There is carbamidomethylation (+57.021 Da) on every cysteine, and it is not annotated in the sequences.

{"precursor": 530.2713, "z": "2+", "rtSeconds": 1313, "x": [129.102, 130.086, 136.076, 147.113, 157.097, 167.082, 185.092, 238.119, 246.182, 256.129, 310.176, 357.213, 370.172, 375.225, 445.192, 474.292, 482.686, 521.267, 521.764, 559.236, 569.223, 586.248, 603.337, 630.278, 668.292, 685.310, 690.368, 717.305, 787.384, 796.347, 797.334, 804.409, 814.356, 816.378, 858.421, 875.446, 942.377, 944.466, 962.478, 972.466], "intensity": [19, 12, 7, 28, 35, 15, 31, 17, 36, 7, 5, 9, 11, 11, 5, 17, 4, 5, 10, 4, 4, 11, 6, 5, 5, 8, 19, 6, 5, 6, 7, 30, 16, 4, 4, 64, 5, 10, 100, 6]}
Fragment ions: y1 +K at 147.11; y2 +V at 246.18; y3 +E at 375.23; y4 +V at 474.29; y5 +E at 603.34; y6 +S at 690.37; y7 +N at 804.41; y8 +A at 875.45; y9 +S at 962.48; b2 +PS at 185.09; b3 +A at 256.13; b4 +N at 370.17; b6 +SE at 586.25; b7 +V at 685.31; b8 +E at 814.36; y1-H2O at 129.10; y1-NH3 at 130.09; y3-H2O at 357.21; y7-NH3 at 787.38; y8-NH3 at 858.42; y9-H2O at 944.47; b2-H2O at 167.08; b3-H2O at 238.12; b6-NH3 at 569.22; b7-NH3 at 668.29; b8-H2O at 796.35; b8-NH3 at 797.33; a2 at 157.10; precursor-H2O++ at 521.27; internal-SEVE at 445.19
Putative peptide: PSANSEVEVK
Chance of being right: 99%
Modifications: none; Formula: C44H74N12O18; Theoretical neutral mass: 1058.5244 Da; Intensity explained: 91%; Bond coverage: 9 of 9; Source protein: Carboxypeptidase A2 (CPA2, P48052); Location: 278-287; Species: Homo sapiens; Order not fixed by the main ion series: none

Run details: The biological source of the sample is Homo sapiens. Method used for fragmentation: HCD.